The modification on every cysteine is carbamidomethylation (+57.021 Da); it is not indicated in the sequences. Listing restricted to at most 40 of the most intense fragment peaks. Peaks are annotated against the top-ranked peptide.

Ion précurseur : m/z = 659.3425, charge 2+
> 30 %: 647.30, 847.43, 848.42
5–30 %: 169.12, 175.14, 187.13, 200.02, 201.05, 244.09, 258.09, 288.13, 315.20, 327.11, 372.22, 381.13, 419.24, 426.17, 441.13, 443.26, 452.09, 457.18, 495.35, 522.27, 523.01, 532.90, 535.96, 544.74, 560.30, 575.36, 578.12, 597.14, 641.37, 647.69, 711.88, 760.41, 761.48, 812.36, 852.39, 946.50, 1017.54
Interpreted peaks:
847.43	y8
647.30	y6
848.42	y8 13C
946.50	y9
760.41	y7
560.30	y5
1017.54	y10
175.14	y1
372.22	b5
288.13	y2
761.48	y7 13C
443.26	a6
Suggested sequence: GGGEAVSLSGTNIR - firm, 99%
Modified residues: none; Formula: C53H92N18O21; Bond coverage: 8 of 13; Measured neutral mass: 1316.670 Da; Order not shown by the fragments: G1-E4, G10-N12

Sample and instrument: Taxon: Trichodesmium erythraeum IMS101. Recorded for this sample: strain: IMS101. The peptides result from digestion with trypsin. MS used: Orbitrap Fusion. MS2 resolution: low (0.5 m/z tolerance).